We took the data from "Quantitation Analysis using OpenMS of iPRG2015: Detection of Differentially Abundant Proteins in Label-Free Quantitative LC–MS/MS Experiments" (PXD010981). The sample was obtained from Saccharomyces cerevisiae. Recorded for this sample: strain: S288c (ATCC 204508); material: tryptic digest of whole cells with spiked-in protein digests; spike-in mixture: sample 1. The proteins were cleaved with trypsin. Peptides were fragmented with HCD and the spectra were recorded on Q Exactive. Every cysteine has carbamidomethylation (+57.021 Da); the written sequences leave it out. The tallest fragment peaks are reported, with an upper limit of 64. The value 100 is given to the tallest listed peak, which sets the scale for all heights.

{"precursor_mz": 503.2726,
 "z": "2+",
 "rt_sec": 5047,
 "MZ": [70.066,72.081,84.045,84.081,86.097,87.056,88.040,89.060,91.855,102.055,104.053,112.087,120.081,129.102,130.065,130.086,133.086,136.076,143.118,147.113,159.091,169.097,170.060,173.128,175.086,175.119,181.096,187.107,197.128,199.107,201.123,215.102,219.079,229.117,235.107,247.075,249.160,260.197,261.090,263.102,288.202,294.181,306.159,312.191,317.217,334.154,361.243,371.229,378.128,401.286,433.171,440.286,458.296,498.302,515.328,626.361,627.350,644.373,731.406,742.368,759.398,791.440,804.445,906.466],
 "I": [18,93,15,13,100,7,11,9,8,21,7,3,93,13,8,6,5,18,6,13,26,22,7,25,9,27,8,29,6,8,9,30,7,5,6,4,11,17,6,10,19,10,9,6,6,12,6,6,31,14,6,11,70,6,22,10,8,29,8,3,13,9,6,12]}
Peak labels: 147.113 is y1 +K; 260.197 is y2 +L; 361.243 is y3 +T; 458.296 is y4 +P; 644.373 is y5 +W; 791.440 is y6 +F; 906.466 is y7 +D; 215.102 is b2 +VD; 129.102 is y1-H2O; 130.086 is y1-NH3; 440.286 is y4-H2O; 626.361 is y5-H2O; 627.350 is y5-NH3; 187.107 is a2; 181.096 is internal PT-H2O; 199.107 is internal PT; 235.107 is internal DF-CO; 263.102 is internal DF; 294.181 is internal PTL-H2O; 306.159 is internal FW-CO; 312.191 is internal PTL; 334.154 is internal FW; 70.066 is immonium P; 72.081 is immonium V; 84.081 is immonium K-NH3; 86.097 is immonium L/I; 88.040 is immonium D; 120.081 is immonium F; 159.091 is immonium W
Best match: VDFWPTLK [99%]
Modifications: none; Formula: C50H72N10O12; Monoisotopic mass: 1004.5331 Da; Precursor error: -2.5 ppm; Bond coverage: 7 of 7; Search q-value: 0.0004; From protein: Mitochondrial fission 1 protein (FIS1, P40515); Taxon: Saccharomyces cerevisiae; Observed mass: 1004.531 Da; Residues whose order the peaks leave open: none